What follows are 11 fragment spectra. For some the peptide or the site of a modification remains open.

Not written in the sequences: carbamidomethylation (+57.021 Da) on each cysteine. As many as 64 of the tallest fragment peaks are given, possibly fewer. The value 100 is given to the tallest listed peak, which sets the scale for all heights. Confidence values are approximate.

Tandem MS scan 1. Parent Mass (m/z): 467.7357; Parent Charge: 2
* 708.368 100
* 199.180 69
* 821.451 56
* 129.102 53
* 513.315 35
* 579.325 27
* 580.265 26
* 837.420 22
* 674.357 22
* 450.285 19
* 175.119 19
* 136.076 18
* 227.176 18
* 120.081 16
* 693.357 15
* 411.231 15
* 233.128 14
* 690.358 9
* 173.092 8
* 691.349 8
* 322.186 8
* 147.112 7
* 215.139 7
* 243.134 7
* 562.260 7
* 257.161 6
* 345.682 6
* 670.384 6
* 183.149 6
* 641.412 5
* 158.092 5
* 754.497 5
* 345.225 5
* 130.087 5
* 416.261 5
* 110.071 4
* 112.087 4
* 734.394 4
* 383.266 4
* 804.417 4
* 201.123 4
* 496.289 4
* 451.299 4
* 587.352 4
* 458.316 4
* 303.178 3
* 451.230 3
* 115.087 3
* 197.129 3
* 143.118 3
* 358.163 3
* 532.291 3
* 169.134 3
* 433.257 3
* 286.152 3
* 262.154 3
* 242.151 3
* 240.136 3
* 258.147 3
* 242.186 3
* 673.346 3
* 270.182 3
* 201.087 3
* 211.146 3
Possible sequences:
1. PYGNIQSR (very low, 30%)
2. EPEGIFSR (very low, 20%)
Peaks accounted for (best match): {"112.087": "R-NH3 immonium", "136.076": "Y immonium", "158.092": "y1-NH3", "175.119": "y1", "233.128": "a2", "262.154": "y2", "674.357": "y6", "837.420": "y7"}

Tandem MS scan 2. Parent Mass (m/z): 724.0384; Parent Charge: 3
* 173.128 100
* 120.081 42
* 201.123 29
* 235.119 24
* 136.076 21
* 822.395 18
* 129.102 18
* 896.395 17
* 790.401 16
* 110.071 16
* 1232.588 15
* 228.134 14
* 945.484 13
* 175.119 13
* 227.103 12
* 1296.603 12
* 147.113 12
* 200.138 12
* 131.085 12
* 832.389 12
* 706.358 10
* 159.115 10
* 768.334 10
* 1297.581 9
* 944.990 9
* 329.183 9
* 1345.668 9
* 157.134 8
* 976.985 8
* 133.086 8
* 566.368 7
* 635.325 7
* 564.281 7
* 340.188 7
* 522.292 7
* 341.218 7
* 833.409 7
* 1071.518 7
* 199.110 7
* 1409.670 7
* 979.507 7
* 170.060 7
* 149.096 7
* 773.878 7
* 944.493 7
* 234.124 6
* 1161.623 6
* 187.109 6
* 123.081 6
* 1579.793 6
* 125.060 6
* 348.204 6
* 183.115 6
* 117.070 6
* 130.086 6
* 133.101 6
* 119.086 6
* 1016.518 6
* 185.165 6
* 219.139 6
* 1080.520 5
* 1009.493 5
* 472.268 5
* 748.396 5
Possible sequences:
1. TVQVVPHITDAIQEW[Dioxidation]VM[Oxidation]R (high, 85%)
Mods: dioxidation on W15 and oxidation on M17
Calculated mass: 2169.0888 Da
Taxon: Homo sapiens
Peaks accounted for: {"110.071": "H immonium", "173.128": "a2", "175.119": "y1", "183.115": "b2-H2O", "201.123": "b2", "329.183": "b3", "348.204": "PHI internal", "564.281": "PHITD internal", "768.334": "y5", "773.878": "y12^2+", "790.401": "y13-CH4SO^2+", "822.395": "y13^2+", "896.395": "y6", "945.484": "y7-CH4SO", "976.985": "y16-NH3^2+", "1009.493": "y7", "1016.518": "y8-CH4SO", "1080.520": "y8", "1161.623": "b11", "1232.588": "y10-CH4SO", "1296.603": "y10", "1409.670": "y11", "1579.793": "y13-CH4SO"}

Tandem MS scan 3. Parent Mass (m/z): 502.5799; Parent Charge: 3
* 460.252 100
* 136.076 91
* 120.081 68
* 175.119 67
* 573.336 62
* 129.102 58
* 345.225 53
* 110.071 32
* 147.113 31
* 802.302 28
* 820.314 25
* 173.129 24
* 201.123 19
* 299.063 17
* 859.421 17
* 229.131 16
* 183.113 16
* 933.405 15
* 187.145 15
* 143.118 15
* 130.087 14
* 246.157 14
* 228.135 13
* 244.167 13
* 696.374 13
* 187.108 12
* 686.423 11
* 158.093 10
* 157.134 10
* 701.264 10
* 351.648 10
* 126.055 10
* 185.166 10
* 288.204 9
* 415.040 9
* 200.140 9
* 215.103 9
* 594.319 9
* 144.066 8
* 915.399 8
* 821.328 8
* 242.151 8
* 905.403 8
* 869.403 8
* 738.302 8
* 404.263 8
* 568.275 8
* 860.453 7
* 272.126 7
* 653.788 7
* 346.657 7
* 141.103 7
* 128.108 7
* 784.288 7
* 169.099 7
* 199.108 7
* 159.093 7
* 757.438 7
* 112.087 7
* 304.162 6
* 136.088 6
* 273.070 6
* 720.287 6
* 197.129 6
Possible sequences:
1. [Acetyl]-EM[Oxidation]DRETLIDVAR (high, 85%)
Mods: acetylation on the N-terminus and oxidation on M2
Calculated mass: 1504.7192 Da
Taxon: Homo sapiens
Peaks accounted for: {"112.087": "R-NH3 immonium", "144.066": "a1", "158.093": "y1-NH3", "175.119": "y1", "229.131": "y2-NH3", "246.157": "y2", "345.225": "y3", "460.252": "y4", "573.336": "y5", "594.319": "y10^2+", "686.423": "y6", "701.264": "b5-H2O", "802.302": "b6-H2O", "820.314": "b6", "869.403": "b7-CH4SO", "905.403": "a7", "915.399": "b7-H2O", "933.405": "b7"}

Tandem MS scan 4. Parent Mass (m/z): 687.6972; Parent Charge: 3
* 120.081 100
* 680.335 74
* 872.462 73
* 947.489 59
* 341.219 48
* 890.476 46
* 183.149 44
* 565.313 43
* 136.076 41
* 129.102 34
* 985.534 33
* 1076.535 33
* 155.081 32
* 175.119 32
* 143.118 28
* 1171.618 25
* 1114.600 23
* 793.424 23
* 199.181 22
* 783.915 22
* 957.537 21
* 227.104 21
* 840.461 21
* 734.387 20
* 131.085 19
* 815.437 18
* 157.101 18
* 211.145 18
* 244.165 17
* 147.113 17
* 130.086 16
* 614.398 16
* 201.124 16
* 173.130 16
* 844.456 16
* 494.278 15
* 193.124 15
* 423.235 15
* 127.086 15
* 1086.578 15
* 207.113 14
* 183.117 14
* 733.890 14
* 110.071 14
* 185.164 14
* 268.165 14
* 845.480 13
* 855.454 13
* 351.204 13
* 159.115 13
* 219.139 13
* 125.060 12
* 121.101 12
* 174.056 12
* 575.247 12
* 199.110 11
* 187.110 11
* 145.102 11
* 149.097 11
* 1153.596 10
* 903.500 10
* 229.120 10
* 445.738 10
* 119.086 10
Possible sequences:
1. LIRDVW[Dioxidation]GIEGPIDAAFTR (moderate, 80%)
Peaks accounted for: {"120.081": "F immonium", "127.086": "GP-CO internal", "155.081": "GP internal", "175.119": "y1", "183.149": "PI-CO internal", "199.181": "a2", "201.124": "ID-CO internal", "211.145": "PI internal", "229.120": "ID internal", "268.165": "GPI internal", "423.235": "y3", "445.738": "y8^2+", "494.278": "y4", "565.313": "y5", "680.335": "y6", "793.424": "y7", "815.437": "b6", "872.462": "b7", "890.476": "y8", "947.489": "y9", "985.534": "b8", "1076.535": "y10", "1114.600": "b9", "1153.596": "b10-H2O", "1171.618": "b10"}

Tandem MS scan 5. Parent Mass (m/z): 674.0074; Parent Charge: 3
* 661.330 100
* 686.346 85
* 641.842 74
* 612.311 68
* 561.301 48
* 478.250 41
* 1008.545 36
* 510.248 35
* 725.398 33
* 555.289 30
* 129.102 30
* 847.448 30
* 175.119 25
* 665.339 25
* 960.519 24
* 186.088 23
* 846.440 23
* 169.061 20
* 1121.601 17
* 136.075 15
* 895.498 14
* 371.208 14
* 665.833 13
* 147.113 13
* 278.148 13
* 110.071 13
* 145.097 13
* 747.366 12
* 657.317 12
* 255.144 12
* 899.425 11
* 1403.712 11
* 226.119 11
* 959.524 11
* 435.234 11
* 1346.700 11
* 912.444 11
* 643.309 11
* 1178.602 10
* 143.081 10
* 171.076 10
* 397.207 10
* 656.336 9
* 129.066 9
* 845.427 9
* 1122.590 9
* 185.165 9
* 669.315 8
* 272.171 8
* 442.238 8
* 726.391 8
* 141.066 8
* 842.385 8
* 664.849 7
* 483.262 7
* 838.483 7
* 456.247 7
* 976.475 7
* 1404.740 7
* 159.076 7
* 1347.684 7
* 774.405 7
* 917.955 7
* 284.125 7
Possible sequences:
1. GQTGEKGP[Oxidation]AGP[Oxidation]P[Oxidation]GLLGP[Oxidation]P[Oxidation]GPR (low, 55%)
Peaks accounted for: {"169.061": "b2-NH3", "175.119": "y1", "186.088": "b2", "255.144": "y2-NH3", "272.171": "y2", "278.148": "y5^2+", "284.125": "GP[Oxidation]P[Oxidation] internal", "397.207": "P[Oxidation]P[Oxidation]GL internal", "442.238": "y4", "555.289": "y5", "561.301": "y11^2+", "612.311": "y6", "725.398": "y7", "774.405": "y16^2+", "838.483": "y8", "842.385": "b9", "895.498": "y9", "899.425": "b10", "917.955": "y19^2+", "1008.545": "y10", "1121.601": "y11", "1178.602": "y12"}

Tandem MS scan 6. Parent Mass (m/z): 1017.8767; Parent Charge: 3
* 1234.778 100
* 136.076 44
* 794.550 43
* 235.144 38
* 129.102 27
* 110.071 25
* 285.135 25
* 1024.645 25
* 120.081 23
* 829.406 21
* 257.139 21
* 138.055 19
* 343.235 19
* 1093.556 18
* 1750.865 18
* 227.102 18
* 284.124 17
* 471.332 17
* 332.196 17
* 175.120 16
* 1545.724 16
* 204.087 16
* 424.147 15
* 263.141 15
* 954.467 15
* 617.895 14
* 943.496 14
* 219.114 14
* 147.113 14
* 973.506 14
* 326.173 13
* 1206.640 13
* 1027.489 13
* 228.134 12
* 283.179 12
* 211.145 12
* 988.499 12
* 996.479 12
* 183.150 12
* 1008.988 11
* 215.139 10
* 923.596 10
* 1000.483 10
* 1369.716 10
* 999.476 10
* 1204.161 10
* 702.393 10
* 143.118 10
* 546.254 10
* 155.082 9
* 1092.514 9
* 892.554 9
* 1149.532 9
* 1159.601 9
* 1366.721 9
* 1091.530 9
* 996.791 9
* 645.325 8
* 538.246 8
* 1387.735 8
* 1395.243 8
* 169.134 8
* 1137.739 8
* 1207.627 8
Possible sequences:
1. VYGPEVETIVQEEDTQPLTEPIIKPVK (very high, 99%)
Mods: none
Calculated mass: 3050.6063 Da
Taxon: Homo sapiens
Peaks accounted for: {"129.102": "y1-H2O", "136.076": "Y immonium", "147.113": "y1", "235.144": "a2", "263.141": "b2", "284.124": "GPE internal", "326.173": "PEV internal", "343.235": "y3", "471.332": "y4", "546.254": "b5", "617.895": "y11^2+", "645.325": "b6", "794.550": "y7", "923.596": "y8", "988.499": "b9", "1024.645": "y9", "1137.739": "y10", "1204.161": "y21^2+", "1234.778": "y11", "1366.721": "y24^2+", "1395.243": "y25^2+"}

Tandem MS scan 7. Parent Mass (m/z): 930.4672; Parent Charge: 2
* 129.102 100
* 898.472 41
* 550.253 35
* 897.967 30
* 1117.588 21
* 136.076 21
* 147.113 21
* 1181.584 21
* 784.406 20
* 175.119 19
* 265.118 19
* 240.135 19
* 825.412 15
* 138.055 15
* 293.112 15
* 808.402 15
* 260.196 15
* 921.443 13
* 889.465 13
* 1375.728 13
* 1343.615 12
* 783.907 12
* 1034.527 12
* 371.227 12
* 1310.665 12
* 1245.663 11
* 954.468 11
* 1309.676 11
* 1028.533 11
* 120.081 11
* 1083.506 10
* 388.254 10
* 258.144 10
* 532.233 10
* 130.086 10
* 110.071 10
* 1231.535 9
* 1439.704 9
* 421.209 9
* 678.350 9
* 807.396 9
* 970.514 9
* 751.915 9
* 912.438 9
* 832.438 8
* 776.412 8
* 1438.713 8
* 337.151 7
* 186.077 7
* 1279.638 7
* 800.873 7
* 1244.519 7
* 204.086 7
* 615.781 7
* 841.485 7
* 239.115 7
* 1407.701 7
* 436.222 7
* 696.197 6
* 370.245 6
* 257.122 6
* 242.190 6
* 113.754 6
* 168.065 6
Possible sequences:
1. YEKEKFEEM[Oxidation]IQQIK via the M+1 peak (very high, 99%)
Mods: oxidation on M9
Calculated mass: 1857.9183 Da
Taxon: Homo sapiens
Peaks accounted for: {"120.081": "F immonium", "129.102": "y1-H2O", "130.086": "y1-NH3", "136.076": "Y immonium", "147.113": "y1", "240.135": "EK-H2O internal", "257.122": "QQ internal", "258.144": "EK internal", "260.196": "y2", "265.118": "a2", "293.112": "b2", "370.245": "y3-H2O", "371.227": "y3-NH3", "388.254": "y3", "421.209": "b3", "532.233": "b4-H2O", "550.253": "b4", "615.781": "b9^2+", "678.350": "b5", "751.915": "y12-CH4SO^2+", "783.907": "y12^2+", "784.406": "y12^2+ isotope", "807.396": "b6-H2O", "808.402": "b6-NH3", "825.412": "b6", "897.967": "parent-CH4SO^2+", "898.472": "parent-CH4SO^2+ isotope", "921.443": "parent-NH3^2+", "954.468": "b7", "970.514": "y8-CH4SO", "1034.527": "y8", "1083.506": "b8", "1117.588": "y9-CH4SO", "1181.584": "y9", "1309.676": "y10", "1343.615": "b10", "1438.713": "y11", "1439.704": "y11 isotope"}

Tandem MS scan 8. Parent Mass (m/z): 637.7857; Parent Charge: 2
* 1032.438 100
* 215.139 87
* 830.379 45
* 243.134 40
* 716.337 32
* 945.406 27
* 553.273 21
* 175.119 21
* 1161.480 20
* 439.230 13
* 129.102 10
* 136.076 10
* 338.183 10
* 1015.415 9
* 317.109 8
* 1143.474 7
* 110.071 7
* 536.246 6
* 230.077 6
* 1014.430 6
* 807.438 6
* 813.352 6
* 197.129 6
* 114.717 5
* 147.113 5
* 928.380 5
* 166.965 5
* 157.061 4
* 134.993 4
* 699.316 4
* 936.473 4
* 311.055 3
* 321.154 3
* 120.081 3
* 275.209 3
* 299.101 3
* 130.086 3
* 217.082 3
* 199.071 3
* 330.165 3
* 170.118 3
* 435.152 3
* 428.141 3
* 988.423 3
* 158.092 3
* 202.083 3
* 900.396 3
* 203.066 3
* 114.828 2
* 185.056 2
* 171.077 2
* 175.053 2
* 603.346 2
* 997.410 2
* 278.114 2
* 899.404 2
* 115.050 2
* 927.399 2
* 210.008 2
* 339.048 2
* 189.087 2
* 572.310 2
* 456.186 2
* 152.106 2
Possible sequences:
1. LESN[Deamidated]NYNTYR (very high, 99%)
Mods: deamidation on N4
Calculated mass: 1273.5575 Da
Taxon: Homo sapiens
Peaks accounted for: {"136.076": "Y immonium", "158.092": "y1-NH3", "175.119": "y1", "185.056": "SN[Deamidated]-H2O internal", "189.087": "ES-CO internal", "199.071": "ES-H2O internal", "202.083": "N[Deamidated]N-CO internal", "203.066": "SN[Deamidated] internal", "215.139": "a2", "217.082": "ES internal", "230.077": "N[Deamidated]N internal", "243.134": "b2", "278.114": "NY internal", "299.101": "SN[Deamidated]N-H2O internal", "317.109": "SN[Deamidated]N internal", "321.154": "y2-NH3", "330.165": "b3", "338.183": "y2", "439.230": "y3", "536.246": "y4-NH3", "553.273": "y4", "699.316": "y5-NH3", "716.337": "y5", "813.352": "y6-NH3", "830.379": "y6", "927.399": "y7-H2O", "928.380": "y7-NH3", "945.406": "y7", "1014.430": "y8-H2O", "1015.415": "y8-NH3", "1032.438": "y8", "1143.474": "y9-H2O", "1161.480": "y9"}

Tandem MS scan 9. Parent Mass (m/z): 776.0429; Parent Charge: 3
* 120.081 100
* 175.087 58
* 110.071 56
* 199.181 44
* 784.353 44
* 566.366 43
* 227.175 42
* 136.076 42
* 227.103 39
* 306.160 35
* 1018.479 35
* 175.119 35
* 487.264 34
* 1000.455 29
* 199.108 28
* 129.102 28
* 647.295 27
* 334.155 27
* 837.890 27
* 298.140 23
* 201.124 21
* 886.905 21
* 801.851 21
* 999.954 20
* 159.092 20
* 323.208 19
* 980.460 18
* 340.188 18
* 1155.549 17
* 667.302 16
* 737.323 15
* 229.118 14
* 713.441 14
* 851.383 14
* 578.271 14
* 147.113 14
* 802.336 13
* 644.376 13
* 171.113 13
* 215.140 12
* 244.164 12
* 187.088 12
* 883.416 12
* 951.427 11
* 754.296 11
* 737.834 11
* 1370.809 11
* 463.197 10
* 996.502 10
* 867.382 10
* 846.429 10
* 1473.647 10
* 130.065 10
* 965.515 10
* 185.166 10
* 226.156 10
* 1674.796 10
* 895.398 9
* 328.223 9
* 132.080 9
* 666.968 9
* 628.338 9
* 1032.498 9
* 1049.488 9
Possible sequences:
1. LLTPEAVEGW[Dioxidation]SDLVHCPSQR (high, 85%)
Mods: dioxidation on W10
Calculated mass: 2325.1059 Da
Taxon: Homo sapiens
Peaks accounted for: {"110.071": "H immonium", "159.092": "W immonium", "175.119": "y1", "199.181": "a2", "227.175": "b2", "298.140": "PEA internal", "328.223": "b3", "487.264": "y4", "647.295": "y5", "666.968": "y17^3+", "667.302": "y17^3+ isotope", "737.323": "y12^2+", "784.353": "y6", "801.851": "y13^2+", "851.383": "y14^2+", "883.416": "y7", "886.905": "y15^2+", "951.427": "y16^2+", "996.502": "y8", "999.954": "y17^2+", "1000.455": "y17^2+ isotope", "1473.647": "y12"}

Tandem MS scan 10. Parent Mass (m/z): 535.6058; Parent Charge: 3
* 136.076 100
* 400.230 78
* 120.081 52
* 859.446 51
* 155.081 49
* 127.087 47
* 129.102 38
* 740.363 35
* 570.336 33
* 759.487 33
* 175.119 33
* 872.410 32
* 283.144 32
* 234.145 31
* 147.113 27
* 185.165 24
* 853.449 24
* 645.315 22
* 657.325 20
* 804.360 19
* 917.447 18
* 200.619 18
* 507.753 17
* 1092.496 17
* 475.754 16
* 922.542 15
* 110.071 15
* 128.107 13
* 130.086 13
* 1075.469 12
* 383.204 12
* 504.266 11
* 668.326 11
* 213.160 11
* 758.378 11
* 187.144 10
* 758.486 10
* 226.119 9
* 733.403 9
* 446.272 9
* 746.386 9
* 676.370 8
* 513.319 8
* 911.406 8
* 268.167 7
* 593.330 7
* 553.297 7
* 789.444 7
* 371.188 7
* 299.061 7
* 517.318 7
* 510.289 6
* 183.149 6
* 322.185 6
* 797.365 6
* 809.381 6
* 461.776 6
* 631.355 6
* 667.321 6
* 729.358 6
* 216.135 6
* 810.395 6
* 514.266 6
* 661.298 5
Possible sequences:
1. [Acetyl]-LTRDETNYGIPQR (low, 50%)
Peaks accounted for: {"128.107": "a1", "136.076": "Y immonium", "175.119": "y1", "200.619": "y3^2+", "268.167": "GIP internal", "383.204": "y3-NH3", "400.230": "y3", "513.319": "y4", "570.336": "y5", "657.325": "b5", "733.403": "y6", "740.363": "b6-H2O", "872.410": "b7", "1075.469": "b9-NH3", "1092.496": "b9"}

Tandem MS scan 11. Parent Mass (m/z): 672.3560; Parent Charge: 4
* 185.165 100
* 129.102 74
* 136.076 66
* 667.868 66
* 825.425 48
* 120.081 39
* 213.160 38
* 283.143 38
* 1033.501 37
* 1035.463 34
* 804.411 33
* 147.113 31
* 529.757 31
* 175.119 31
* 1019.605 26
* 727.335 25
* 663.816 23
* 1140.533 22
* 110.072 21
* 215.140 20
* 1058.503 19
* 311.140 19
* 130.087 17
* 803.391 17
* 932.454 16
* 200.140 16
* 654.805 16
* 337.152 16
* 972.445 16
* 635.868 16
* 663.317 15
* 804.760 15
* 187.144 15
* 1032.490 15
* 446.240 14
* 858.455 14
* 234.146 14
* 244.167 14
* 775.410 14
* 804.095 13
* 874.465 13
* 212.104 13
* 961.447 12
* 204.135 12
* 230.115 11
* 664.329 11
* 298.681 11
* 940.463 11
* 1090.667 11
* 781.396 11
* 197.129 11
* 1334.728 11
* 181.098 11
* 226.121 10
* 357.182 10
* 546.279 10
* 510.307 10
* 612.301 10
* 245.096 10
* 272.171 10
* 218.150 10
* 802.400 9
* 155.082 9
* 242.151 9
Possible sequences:
1. IVAERPGTN[Deamidated]STGPAPM[Oxidation]APPRAPGPLSK (moderate, 65%)
2. IVAERPGTNSTGPAPM[Oxidation]APPRAPGPLSK via the M+1 peak (very low, 15%)
3. IVAERPGTN[Deamidated]STGPAP[Oxidation]MAPPRAPGPLSK (very low, 5%)
Taxon: Homo sapiens
Peaks accounted for (best match): {"129.102": "y1-H2O", "130.087": "y1-NH3", "147.113": "y1", "185.165": "a2", "213.160": "b2", "226.121": "GPA internal", "234.146": "y2", "242.151": "y5-H2O^2+", "510.307": "y10^2+", "635.868": "y13-CH4SO^2+", "667.868": "y13^2+", "825.425": "y25^3+", "858.455": "y26^3+", "874.465": "y18^2+", "1019.605": "y10", "1334.728": "y13"}

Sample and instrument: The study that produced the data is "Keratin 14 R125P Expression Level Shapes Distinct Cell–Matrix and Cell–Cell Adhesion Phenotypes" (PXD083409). Sample species: Homo sapiens. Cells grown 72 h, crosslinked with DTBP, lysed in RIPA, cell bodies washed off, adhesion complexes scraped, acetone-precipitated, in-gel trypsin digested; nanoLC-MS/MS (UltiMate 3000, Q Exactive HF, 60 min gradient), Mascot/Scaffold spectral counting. Conditions of this sample: material: integrin adhesion complexes from keratinocytes; time: 72 h culture; extract: DTBP-crosslinked integrin adhesion complex isolation, in-gel trypsin digestion. Digest: trypsin. Data were collected on Q Exactive HF.